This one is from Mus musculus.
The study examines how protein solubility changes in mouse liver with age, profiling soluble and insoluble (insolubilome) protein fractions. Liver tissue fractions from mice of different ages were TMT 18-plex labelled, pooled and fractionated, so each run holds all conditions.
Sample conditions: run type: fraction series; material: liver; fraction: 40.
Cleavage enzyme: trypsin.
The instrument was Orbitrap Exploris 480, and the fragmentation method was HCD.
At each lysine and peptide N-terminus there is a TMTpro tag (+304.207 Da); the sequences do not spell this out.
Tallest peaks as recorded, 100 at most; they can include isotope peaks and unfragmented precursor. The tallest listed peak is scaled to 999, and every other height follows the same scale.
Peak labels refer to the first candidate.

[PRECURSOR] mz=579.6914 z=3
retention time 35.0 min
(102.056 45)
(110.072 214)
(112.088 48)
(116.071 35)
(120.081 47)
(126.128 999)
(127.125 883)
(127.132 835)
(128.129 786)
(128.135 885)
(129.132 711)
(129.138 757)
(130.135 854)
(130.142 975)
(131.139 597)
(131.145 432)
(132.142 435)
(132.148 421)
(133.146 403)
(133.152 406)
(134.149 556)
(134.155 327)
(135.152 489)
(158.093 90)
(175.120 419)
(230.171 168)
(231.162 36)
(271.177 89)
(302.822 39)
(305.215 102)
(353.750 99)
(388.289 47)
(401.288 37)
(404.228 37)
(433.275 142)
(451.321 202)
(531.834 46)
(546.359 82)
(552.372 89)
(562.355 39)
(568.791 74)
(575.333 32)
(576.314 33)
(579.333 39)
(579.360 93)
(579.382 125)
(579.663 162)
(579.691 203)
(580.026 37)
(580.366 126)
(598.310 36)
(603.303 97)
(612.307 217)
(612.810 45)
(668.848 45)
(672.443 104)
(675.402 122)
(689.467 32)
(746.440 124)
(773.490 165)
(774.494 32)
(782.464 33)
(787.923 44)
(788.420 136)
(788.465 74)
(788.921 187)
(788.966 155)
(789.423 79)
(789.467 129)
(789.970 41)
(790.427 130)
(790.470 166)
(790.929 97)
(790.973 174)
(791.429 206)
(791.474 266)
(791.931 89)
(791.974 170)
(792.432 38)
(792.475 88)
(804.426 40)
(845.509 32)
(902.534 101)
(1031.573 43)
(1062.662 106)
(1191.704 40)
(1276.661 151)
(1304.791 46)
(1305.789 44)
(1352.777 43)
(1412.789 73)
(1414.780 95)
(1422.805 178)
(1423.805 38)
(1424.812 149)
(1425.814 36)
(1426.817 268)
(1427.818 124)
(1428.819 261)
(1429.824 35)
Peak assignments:
451.32 y1 +K
353.75 y3(2+) +RV
1062.66 y7
531.83 y7(2+)
1191.70 y8 +E
1304.79 y9 +L
433.28 b1 +Q
546.36 b2 +L
675.40 b3 +E
746.44 b4 +A
845.51 b5 +V
1031.57 b7 +AD
689.47 y3-NH3
579.69 prec(3+)
102.06 imm E
112.09 imm R-NH3
305.22 whole tag
126.13 reporter
127.13 reporter
127.13 reporter
128.13 reporter
128.14 reporter
129.13 reporter
129.14 reporter
130.14 reporter
130.14 reporter
131.14 reporter
131.15 reporter
132.14 reporter
132.15 reporter
133.15 reporter
133.15 reporter
134.15 reporter
134.16 reporter
135.15 reporter
580.03 prec(3+) iso1
1305.79 y9 iso1
Suggested sequence: QLEAVADRVK
How sure: 98%
Molecular formula: C64[13C]14H135N17[15N]4O22
Calculated mass: 1736.0442 Da
Precursor error: +4.7 ppm
Bond coverage: 7 of 9
Neutral mass: 1736.052 Da